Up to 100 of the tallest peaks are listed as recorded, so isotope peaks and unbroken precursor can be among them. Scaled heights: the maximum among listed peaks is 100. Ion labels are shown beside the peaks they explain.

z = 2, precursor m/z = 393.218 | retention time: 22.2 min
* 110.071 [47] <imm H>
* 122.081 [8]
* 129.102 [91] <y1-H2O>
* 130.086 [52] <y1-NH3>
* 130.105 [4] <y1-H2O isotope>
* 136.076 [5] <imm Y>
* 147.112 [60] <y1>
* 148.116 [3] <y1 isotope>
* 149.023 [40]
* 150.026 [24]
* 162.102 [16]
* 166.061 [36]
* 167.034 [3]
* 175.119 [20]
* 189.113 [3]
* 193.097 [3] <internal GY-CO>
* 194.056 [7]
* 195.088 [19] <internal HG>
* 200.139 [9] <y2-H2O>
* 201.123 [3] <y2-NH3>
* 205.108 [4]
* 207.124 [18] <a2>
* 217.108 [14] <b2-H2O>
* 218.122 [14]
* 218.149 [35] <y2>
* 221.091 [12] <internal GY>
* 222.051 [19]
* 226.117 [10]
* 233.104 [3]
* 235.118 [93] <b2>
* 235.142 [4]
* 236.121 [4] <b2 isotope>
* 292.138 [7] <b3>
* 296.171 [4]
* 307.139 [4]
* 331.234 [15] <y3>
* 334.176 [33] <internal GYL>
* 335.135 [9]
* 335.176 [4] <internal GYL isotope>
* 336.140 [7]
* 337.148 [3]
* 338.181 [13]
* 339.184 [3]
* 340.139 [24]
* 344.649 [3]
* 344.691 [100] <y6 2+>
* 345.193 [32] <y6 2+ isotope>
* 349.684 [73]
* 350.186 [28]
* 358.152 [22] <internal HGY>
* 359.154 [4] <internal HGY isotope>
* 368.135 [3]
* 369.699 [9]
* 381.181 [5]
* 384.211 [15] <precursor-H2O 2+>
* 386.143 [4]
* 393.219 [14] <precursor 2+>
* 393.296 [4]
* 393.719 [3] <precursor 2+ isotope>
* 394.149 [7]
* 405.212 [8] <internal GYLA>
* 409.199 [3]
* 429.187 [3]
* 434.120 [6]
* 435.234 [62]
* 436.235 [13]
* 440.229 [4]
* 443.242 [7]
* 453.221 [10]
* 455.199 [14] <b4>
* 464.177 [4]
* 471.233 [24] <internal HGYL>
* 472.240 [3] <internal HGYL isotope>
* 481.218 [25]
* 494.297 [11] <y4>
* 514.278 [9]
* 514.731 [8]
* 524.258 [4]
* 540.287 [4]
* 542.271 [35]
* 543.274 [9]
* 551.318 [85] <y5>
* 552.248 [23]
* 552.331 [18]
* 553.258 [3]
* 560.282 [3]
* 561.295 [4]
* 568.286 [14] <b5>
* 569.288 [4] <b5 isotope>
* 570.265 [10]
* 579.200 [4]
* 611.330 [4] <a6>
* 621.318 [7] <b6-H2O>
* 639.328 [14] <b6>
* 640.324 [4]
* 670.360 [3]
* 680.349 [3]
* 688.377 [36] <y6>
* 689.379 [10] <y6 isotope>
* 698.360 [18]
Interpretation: PHGYLAK
P(correct): 0.99
Could also be: -
Theoretical neutral mass: 784.4232 Da
Matched intensity: 57%
Bond coverage: 6 of 6
Order not fixed by the main ion series: none

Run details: The sample analysed here came from Homo sapiens. Method used for fragmentation: HCD.